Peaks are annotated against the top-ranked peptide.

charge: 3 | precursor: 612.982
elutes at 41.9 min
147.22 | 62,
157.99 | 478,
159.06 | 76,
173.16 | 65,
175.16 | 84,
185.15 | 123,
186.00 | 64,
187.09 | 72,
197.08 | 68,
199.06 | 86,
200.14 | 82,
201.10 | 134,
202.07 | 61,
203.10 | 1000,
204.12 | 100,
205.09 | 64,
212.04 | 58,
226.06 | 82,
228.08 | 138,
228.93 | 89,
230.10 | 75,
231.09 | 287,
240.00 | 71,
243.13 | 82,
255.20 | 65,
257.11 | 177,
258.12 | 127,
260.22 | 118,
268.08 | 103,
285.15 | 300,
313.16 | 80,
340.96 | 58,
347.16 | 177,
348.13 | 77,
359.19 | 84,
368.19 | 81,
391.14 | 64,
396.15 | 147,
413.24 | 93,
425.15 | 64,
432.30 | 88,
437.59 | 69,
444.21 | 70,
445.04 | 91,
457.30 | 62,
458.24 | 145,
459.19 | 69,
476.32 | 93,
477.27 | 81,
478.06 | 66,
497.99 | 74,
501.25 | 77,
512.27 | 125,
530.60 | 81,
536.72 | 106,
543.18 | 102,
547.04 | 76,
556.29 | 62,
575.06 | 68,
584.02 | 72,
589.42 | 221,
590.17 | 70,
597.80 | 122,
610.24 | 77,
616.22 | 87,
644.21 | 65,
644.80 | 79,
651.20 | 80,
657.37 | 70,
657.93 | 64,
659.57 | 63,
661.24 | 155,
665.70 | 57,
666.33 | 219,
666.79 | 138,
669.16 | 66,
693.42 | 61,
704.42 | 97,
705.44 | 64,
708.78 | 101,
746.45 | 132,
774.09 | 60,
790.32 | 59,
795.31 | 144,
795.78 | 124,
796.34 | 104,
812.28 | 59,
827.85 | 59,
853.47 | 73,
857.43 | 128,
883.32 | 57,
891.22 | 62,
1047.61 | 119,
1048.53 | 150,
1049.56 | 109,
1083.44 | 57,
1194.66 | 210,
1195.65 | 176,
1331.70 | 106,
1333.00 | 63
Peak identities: a2 = 203.10, b2 = 231.09, y5 = 589.42, y11(2+) = 666.33, y10 = 1194.66, y3 = 347.16, y10 M+1 = 1195.65, y4-H2O = 458.24, y10(2+) = 597.80, y9 = 1047.61, y2 = 260.22, y11 = 1331.70, y6 = 704.42, y4 = 476.32, b3 = 359.19, y2-NH3 = 243.13, y14(2+) = 853.47, y1 = 147.22, b6 = 790.32
Assignment: MVQFHFTNKDLESLK
Match probability: 99%
Monoisotopic mass: 1835.9240 Da; Explained intensity: 31%; Bonds covered: 12 of 14; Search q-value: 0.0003; Organism: Homo sapiens; Residues the ladder does not order: T7-K9

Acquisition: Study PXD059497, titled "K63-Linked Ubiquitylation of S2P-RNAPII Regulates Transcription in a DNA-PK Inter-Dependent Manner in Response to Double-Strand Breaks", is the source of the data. Origin (species): Homo sapiens. Cleaved with trypsin. Recorded with HCD fragmentation (instrument: Orbitrap Fusion Lumos). Fragments were measured at unit resolution, so match them within 0.5 m/z.